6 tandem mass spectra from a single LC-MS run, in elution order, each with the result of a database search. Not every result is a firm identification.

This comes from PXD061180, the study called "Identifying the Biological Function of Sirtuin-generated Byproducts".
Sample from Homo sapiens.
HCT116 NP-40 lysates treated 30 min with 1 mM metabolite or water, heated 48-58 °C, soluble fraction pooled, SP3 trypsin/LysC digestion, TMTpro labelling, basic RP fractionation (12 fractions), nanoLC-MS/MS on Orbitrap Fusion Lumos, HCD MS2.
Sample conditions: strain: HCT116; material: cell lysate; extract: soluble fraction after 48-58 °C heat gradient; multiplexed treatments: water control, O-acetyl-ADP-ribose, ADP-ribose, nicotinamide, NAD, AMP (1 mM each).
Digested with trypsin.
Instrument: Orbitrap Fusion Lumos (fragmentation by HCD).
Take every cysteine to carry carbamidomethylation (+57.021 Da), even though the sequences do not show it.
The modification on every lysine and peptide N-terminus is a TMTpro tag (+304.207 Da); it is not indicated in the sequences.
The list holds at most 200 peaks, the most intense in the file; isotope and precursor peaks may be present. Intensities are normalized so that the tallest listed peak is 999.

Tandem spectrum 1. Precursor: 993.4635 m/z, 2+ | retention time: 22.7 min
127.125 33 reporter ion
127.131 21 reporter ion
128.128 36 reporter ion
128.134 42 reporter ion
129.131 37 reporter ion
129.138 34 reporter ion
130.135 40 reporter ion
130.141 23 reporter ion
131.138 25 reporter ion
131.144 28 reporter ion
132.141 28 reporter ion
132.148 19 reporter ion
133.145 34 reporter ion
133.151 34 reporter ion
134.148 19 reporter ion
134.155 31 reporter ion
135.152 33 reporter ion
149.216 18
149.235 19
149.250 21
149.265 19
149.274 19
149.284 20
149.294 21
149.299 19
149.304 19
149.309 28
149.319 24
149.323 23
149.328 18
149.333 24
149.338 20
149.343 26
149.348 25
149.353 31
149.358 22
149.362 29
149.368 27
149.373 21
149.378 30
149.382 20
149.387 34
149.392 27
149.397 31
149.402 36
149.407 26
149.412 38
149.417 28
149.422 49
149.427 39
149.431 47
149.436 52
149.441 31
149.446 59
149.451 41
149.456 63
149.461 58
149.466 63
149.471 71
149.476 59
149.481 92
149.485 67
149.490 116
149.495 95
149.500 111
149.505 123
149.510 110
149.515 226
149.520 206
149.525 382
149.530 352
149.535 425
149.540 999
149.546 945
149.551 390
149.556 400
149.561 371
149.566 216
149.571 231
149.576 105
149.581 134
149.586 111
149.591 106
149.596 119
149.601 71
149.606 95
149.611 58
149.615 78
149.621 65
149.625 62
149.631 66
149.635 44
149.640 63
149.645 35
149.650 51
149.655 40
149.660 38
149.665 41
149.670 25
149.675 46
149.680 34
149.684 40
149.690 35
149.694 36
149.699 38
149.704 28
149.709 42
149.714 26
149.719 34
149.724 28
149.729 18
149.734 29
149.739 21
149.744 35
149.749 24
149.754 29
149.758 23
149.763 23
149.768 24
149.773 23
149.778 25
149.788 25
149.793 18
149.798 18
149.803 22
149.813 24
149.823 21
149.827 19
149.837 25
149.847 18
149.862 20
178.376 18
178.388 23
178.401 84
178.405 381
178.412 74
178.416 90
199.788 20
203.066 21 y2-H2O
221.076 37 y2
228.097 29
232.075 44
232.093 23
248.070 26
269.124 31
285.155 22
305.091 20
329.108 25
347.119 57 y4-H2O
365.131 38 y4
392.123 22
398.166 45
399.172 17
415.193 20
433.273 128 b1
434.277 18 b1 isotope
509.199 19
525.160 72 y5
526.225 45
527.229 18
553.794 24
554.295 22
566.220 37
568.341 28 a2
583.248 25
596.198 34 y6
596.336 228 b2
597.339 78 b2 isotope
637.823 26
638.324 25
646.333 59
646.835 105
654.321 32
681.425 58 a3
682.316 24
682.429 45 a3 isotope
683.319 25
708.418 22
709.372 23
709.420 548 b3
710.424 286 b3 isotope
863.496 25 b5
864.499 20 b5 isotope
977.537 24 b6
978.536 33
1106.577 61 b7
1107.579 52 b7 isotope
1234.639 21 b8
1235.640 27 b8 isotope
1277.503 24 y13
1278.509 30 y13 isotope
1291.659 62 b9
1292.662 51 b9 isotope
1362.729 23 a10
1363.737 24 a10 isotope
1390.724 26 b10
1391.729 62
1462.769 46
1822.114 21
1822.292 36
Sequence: QYLPGNEQGVACSGSD (85%) / anything else (15%)
Chemical formula: C76[13C]7H129N21[15N]2O31S; Calculated mass: 1984.9121 Da; Error: +0.2 ppm; Backbone bonds with an ion: 12 of 15

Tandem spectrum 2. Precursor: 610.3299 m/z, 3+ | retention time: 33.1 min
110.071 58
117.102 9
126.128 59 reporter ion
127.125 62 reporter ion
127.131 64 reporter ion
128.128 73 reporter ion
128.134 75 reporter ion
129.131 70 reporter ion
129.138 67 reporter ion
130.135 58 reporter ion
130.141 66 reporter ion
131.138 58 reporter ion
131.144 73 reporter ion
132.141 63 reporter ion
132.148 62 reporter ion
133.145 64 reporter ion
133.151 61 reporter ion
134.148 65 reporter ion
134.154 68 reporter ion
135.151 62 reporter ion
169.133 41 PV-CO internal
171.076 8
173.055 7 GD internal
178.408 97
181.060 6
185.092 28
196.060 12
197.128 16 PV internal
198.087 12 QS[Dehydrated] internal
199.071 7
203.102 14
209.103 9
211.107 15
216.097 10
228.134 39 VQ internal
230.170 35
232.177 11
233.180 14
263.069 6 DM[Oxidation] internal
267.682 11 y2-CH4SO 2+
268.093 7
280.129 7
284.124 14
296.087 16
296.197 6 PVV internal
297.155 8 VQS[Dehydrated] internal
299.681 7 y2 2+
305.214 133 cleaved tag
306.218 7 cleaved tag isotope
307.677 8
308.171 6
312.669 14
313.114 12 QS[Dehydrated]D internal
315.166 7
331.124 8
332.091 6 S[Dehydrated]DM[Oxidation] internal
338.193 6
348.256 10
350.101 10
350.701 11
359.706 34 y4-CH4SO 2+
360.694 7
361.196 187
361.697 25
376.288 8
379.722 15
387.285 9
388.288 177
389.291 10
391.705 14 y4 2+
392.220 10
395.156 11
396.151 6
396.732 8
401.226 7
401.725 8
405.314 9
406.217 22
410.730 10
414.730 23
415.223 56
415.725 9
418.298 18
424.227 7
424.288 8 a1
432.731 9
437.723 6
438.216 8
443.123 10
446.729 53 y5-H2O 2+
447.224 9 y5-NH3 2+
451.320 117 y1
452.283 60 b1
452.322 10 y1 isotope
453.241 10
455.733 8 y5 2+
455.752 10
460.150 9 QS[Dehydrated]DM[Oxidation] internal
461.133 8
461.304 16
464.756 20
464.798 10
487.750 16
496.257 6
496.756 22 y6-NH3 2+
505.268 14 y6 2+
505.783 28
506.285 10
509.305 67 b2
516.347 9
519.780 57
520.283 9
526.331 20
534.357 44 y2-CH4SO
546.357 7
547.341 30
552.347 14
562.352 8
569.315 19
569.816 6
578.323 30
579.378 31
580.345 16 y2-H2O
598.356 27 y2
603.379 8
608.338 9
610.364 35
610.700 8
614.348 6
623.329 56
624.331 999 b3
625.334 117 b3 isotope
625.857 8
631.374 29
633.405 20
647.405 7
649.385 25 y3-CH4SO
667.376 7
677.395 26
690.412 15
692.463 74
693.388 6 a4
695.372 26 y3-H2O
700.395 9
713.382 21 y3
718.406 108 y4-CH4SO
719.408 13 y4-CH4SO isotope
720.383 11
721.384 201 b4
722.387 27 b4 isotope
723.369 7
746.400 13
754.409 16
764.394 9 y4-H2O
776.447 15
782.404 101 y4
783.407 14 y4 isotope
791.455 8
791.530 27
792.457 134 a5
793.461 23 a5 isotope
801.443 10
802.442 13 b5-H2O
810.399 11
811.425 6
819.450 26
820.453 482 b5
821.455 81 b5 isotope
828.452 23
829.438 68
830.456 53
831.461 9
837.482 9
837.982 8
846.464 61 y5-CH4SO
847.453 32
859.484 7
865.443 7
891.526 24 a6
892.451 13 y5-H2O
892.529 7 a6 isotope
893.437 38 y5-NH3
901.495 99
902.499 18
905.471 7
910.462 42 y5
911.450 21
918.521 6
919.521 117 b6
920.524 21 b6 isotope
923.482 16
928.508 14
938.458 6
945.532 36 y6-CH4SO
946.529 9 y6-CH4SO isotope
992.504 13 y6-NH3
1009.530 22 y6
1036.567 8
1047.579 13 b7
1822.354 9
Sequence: FGDPVVQS[Dehydrated]DM[Oxidation]K (65%) / FGDPVVQSD[Dehydrated]M[Oxidation]K (25%)
Same sequence; the site is what is uncertain.

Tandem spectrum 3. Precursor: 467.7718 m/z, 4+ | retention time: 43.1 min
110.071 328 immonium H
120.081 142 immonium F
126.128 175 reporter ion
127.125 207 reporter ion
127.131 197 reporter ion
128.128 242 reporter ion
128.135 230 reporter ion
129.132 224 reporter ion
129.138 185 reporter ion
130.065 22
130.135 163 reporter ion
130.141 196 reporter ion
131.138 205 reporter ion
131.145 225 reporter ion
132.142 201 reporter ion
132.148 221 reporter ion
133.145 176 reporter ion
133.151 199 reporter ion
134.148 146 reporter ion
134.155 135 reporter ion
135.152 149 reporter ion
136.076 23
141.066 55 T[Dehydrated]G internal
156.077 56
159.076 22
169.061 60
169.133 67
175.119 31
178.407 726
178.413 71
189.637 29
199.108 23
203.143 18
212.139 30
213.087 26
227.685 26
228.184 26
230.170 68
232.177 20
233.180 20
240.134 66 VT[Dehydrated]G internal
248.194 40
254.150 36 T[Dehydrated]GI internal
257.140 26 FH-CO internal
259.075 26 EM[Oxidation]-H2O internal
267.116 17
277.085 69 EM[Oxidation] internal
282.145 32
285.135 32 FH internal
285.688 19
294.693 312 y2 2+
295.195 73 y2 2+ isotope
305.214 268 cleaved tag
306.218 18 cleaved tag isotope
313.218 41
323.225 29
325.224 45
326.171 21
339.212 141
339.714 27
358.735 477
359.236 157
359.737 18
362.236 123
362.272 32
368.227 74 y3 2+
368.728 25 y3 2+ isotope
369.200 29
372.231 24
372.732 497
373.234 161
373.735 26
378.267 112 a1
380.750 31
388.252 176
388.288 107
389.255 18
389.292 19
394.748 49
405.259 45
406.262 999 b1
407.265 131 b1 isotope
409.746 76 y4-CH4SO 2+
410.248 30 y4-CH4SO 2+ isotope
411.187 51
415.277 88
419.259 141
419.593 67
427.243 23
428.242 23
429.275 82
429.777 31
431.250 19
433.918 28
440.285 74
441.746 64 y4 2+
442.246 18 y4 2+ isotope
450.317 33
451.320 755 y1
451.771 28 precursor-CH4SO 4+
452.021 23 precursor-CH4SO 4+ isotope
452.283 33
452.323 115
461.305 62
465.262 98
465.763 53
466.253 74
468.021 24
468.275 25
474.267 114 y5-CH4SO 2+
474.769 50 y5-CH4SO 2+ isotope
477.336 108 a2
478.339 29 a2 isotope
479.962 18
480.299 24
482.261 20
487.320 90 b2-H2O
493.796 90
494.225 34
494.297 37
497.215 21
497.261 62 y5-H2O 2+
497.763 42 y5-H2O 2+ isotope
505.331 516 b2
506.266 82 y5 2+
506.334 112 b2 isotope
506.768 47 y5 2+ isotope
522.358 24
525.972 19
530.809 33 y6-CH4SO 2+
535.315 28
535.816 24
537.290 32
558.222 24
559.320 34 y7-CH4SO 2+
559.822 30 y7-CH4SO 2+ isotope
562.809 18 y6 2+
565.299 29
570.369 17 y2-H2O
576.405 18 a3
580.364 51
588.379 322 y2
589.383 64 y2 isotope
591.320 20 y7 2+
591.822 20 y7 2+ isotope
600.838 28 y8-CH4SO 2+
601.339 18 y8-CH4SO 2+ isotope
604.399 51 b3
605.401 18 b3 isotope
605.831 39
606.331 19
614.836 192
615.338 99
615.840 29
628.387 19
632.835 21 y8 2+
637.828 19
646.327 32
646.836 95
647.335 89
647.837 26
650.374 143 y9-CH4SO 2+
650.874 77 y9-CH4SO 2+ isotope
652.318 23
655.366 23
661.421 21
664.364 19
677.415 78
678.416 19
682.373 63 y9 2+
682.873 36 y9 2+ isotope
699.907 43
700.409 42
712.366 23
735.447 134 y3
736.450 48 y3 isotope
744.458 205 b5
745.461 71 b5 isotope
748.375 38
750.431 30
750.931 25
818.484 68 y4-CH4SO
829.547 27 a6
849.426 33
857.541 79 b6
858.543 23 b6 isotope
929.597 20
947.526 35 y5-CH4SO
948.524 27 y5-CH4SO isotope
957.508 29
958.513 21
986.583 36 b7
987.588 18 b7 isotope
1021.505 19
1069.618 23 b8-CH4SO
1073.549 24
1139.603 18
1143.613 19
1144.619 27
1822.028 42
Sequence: TVVT[Dehydrated]GIEM[Oxidation]FHK (85%) / anything else (15%)
Chemical formula: C73[13C]14H140N16[15N]4O22S; Calculated mass: 1867.0523 Da; Error: +3.1 ppm; Backbone bonds with an ion: 10 of 10

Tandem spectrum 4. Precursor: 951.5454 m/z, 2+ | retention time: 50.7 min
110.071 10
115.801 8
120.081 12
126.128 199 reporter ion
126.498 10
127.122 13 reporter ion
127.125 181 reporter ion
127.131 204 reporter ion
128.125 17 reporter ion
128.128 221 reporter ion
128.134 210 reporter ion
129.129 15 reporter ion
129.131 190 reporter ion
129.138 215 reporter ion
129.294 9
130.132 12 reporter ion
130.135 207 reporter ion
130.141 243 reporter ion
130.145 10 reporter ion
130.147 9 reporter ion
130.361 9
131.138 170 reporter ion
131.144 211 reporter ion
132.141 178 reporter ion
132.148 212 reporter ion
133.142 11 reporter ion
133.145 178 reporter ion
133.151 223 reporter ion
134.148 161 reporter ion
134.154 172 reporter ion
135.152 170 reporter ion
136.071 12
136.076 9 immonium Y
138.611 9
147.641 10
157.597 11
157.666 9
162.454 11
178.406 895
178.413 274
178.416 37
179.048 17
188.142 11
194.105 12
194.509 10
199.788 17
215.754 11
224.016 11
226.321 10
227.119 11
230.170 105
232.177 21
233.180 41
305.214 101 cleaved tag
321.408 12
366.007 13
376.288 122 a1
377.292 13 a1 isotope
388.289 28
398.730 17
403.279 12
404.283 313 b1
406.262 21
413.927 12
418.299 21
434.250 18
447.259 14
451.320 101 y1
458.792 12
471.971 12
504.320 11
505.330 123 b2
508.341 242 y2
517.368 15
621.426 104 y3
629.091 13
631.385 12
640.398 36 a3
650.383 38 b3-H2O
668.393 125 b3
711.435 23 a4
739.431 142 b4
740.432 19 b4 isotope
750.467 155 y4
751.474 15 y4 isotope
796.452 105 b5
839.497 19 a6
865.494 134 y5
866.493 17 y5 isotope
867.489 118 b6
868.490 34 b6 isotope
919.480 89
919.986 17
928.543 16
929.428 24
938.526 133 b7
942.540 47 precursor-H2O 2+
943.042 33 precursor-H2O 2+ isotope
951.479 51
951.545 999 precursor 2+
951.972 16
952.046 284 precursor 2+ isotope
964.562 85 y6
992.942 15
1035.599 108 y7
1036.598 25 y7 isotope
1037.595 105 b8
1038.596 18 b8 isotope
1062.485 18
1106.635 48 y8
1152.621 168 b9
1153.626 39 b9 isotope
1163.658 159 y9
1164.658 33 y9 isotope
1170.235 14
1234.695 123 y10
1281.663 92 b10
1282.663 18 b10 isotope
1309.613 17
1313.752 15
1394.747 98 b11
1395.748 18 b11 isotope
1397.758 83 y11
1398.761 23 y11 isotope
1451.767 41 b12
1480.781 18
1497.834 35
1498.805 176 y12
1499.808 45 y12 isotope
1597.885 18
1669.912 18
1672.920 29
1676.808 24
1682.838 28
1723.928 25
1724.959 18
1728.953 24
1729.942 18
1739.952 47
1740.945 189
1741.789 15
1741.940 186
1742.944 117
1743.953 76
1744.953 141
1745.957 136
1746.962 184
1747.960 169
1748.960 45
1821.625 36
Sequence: VTYAGAAVDELGK (99%)
Chemical formula: C73[13C]14H142N16[15N]4O26; Calculated mass: 1901.0755 Da; Error: +0.4 ppm; Backbone bonds with an ion: 12 of 12

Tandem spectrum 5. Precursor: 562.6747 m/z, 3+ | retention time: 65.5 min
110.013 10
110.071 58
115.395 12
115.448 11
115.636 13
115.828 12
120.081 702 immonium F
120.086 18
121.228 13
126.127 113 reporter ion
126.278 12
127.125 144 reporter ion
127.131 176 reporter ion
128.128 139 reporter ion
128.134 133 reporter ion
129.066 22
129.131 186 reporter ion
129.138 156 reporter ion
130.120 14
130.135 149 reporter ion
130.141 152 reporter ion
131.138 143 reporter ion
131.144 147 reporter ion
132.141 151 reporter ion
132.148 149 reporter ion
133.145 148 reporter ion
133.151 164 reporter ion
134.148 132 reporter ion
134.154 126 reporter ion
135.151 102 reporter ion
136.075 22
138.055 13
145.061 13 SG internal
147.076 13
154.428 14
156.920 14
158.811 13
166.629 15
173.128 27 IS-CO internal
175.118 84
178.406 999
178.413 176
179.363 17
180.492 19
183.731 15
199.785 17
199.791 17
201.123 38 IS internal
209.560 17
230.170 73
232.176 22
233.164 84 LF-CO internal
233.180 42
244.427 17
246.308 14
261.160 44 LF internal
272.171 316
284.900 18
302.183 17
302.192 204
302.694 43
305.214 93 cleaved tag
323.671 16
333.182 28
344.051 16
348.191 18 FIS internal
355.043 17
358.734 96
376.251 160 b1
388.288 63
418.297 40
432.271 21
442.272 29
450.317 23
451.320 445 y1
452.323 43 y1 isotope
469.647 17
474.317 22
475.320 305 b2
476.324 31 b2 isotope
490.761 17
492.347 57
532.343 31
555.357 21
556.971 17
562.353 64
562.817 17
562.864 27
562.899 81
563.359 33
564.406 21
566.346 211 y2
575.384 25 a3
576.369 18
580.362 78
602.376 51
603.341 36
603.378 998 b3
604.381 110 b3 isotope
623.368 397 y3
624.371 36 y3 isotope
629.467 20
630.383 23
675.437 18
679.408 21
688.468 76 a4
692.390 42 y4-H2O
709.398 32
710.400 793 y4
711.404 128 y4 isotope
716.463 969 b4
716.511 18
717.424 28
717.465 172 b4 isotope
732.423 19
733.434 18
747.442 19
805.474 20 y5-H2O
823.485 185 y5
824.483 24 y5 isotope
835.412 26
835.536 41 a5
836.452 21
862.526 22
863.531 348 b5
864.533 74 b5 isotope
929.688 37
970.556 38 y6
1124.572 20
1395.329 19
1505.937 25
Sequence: AVQLFISGDK (99%)
Chemical formula: C65[13C]14H130N14[15N]4O21; Calculated mass: 1685.0009 Da; Error: +0.8 ppm; Backbone bonds with an ion: 9 of 9

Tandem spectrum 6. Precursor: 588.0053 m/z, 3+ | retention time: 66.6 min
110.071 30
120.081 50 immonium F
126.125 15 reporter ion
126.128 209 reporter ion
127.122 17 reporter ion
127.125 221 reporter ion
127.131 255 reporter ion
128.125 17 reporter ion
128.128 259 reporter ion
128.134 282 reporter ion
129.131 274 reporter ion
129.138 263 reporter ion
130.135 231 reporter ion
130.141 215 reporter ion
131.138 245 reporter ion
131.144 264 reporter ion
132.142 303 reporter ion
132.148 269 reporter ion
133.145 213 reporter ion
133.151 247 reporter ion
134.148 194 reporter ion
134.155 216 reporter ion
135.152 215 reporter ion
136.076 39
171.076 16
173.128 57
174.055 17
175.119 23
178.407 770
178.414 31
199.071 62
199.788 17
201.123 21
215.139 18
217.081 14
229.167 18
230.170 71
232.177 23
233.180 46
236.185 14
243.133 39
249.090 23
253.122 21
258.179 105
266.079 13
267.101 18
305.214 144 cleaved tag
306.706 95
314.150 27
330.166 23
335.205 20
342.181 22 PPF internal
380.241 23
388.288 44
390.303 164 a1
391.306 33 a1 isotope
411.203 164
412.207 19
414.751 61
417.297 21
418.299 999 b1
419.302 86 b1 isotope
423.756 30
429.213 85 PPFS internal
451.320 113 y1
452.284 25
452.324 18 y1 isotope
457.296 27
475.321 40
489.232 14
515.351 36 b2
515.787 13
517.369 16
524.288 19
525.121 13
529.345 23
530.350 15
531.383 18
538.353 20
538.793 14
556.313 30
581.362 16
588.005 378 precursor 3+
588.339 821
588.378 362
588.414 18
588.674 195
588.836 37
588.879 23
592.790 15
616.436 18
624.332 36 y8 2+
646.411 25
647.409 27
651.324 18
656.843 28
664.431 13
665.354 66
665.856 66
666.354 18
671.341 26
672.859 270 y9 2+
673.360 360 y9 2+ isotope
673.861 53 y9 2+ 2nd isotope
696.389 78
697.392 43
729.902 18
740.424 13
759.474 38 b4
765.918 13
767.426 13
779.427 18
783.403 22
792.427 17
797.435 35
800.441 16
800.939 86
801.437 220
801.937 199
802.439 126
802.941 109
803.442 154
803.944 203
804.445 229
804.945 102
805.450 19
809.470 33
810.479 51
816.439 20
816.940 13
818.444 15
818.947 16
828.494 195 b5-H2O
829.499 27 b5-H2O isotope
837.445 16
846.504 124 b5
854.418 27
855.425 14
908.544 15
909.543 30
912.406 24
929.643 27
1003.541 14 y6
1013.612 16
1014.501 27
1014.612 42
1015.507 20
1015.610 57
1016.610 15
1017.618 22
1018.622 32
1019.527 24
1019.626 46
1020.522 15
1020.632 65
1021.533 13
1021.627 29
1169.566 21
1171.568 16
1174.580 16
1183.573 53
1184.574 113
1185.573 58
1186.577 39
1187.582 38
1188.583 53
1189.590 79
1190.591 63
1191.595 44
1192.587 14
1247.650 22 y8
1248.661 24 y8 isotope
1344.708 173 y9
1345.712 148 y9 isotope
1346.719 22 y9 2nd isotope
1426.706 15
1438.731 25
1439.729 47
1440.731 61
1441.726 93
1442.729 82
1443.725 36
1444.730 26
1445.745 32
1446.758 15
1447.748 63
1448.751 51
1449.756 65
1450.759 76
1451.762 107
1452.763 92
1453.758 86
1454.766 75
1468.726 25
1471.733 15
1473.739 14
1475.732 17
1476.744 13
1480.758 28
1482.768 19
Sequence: IPPFSLESNK with a sodium ion in place of a proton (+21.982 Da); the site is not settled (90%)